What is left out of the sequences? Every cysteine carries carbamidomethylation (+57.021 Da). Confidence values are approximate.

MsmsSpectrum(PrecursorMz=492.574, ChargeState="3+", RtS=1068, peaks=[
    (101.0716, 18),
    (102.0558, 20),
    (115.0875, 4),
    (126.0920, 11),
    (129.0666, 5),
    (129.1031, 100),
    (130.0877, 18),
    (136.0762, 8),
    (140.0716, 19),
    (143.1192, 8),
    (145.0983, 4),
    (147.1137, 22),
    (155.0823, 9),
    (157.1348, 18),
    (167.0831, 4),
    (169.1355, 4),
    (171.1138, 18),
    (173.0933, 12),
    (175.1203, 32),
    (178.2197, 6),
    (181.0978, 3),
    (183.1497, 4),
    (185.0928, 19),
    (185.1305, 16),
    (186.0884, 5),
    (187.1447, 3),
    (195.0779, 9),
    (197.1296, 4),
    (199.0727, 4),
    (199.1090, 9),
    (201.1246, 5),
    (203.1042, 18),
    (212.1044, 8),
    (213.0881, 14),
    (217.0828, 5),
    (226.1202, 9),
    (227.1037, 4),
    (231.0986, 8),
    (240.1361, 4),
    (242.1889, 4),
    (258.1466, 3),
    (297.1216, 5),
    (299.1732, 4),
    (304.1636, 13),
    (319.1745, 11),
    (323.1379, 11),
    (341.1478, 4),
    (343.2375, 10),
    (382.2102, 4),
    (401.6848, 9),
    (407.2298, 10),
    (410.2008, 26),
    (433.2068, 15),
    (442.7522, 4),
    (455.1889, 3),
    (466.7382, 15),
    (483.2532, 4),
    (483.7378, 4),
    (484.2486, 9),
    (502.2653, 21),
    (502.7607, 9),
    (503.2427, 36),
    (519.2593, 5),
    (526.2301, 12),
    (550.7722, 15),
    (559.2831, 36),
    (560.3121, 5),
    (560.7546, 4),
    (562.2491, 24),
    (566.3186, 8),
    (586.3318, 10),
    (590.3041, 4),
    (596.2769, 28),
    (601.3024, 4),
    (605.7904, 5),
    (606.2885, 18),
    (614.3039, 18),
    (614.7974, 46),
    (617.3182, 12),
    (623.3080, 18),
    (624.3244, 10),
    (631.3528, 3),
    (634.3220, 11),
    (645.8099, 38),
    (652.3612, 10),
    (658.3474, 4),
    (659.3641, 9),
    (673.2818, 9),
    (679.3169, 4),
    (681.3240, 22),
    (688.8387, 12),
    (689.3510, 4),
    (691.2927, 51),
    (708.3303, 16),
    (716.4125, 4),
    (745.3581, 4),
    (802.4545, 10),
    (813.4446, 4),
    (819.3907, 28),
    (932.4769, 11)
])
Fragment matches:
175.1203,y1+
304.1636,y2+
433.2068,y3+
562.2491,y4+
691.2927,y5+
819.3907,y6+
410.2008,y6++
932.4769,y7+
466.7382,y7++
502.2653,y8++
559.2831,y9++
623.3080,y10++
231.0986,b2+
673.2818,y5-H2O+
401.6848,y6-NH3++
550.7722,y9-NH3++
614.3039,y10-H2O++
614.7974,y10-NH3++
213.0881,b2-H2O+
341.1478,b3-H2O+
455.1889,b4-H2O+
526.2301,b5-H2O+
102.0558,a1+
203.1042,a2+
299.1732,internal NAL
101.0716,imm Q
502.7607,y8++ isotope
Likeliest peptide: ETQNALKEEEER
Est. probability: 99%
Mods: none
Chemical formula: C59H98N18O26
Calculated monoisotopic mass: 1474.6900 Da
Intensity explained: 40%
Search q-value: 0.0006
Precursor neutral mass: 1474.700 Da
Cleavage: one end was not made by the enzyme

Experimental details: Sample details: run type: standard; material: synthetic tryptic peptide pool. MS instrument: Orbitrap Fusion ETD | fragmentation: HCD. Source: synthetic peptides.